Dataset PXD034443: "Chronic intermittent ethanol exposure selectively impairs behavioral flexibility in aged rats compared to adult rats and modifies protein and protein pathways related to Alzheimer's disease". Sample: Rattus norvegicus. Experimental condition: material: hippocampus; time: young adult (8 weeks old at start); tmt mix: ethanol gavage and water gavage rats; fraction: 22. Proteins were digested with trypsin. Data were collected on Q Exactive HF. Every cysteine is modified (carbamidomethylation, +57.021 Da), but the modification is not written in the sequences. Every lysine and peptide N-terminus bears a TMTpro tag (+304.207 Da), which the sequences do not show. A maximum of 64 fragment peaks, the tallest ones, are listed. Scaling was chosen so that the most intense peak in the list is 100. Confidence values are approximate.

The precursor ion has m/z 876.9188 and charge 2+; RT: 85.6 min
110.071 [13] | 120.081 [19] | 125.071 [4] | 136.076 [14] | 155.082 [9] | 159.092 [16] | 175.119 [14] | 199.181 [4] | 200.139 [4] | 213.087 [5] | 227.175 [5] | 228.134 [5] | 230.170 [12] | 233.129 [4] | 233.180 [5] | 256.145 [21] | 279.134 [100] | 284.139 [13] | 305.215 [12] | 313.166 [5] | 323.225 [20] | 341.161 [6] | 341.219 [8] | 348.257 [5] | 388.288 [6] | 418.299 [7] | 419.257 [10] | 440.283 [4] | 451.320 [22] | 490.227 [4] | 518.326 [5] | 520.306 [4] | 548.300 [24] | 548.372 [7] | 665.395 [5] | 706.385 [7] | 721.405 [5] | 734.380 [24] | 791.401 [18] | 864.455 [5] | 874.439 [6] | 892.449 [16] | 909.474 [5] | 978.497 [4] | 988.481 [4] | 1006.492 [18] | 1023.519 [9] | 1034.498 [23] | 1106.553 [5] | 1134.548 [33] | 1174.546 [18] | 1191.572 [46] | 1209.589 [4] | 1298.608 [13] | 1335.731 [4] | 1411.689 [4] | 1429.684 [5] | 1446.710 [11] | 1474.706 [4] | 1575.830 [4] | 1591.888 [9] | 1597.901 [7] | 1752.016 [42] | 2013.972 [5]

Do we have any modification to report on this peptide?
No, none to report.

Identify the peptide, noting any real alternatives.
NEWGTNQGPWPY
Posterior probability: 99%
Other contenders: none close

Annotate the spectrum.
| m/z | ion |
|---|---|
| 136.08 | Imm-Y |
| 155.08 | internal GP |
| 159.09 | Imm-W |
| 256.15 | internal PW-28 |
| 279.13 | y2 |
| 284.14 | internal PW |
| 305.22 | cleaved tag |
| 341.16 | internal GPW |
| 419.26 | b1 |
| 520.31 | a2 |
| 548.30 | b2 |
| 706.39 | a3 |
| 734.38 | b3 |
| 791.40 | b4 |
| 864.46 | a5 |
| 874.44 | b5-18 |
| 892.45 | b5 |
| 978.50 | a6 |
| 988.48 | b6-18 |
| 1006.49 | b6 |
| 1106.55 | a7 |
| 1134.55 | b7 |
| 1174.55 | b8-17 |
| 1191.57 | b8 |
| 1446.71 | a10 |
| 1474.71 | b10 |